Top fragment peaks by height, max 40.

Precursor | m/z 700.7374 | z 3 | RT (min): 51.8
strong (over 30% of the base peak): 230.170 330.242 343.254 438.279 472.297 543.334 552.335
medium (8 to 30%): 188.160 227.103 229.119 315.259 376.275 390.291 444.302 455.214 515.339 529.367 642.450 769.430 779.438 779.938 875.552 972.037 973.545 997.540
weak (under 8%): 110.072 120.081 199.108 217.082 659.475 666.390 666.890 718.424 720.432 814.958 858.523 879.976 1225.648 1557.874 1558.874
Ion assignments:
230.17  cleaved tag
438.28  y5++
472.30  b2
330.24  y3++
543.33  b3
552.34  y7++
343.25  b1
997.54  b7
973.55  y6-NH3
769.43  b5
315.26  a1
227.10  PE internal
779.94  y11++ isotope
529.37  y2-NH3
444.30  a2
779.44  y11++
642.45  y3-NH3
455.21  PELD internal
875.55  y5
376.28  y1
515.34  a3
229.12  LD internal
666.89  y9++ isotope
1558.87  y11 isotope
814.96  y12++
858.52  y5-NH3
1225.65  b9
666.39  y9++
659.48  y3
199.11  PE-CO internal
217.08  SE internal
1557.87  y11
Best hit: [TMT6plex]-LEAPELDLDSELR[Methyl]K[TMT6plex] - very likely
PTMs: a TMT 6/10/11-plex tag on the N-terminus, methylation on R13 and a TMT 6/10/11-plex tag on K14; Formula: C87[13C]8H160N20[15N]2O30; Theoretical neutral mass: 2099.1880 Da; Error: +1.1 ppm; Matched intensity: 89%; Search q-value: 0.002; Source protein: Titin (Ttn, A2ASS6); Position in protein: 25808-25821; Organism: Mus musculus; Order taken from the database: P4-E5, L6-D7, L8-D9, S10-E11, L12-R13

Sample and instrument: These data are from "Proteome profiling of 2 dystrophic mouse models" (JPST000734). This one is from Mus musculus. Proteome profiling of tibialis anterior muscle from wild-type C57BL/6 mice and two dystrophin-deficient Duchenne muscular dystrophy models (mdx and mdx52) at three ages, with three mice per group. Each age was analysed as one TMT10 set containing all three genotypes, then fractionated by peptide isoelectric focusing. Sample details: strain: C57BL/6 background; material: tibialis anterior muscle; health: mixed: healthy and Duchenne muscular dystrophy models; multiplexed genotypes: wild type, mdx, mdx52 (3 mice each); fraction: IEF fraction 51. The protein sample was treated with trypsin for digestion. MS instrument: Q Exactive | fragmentation: HCD.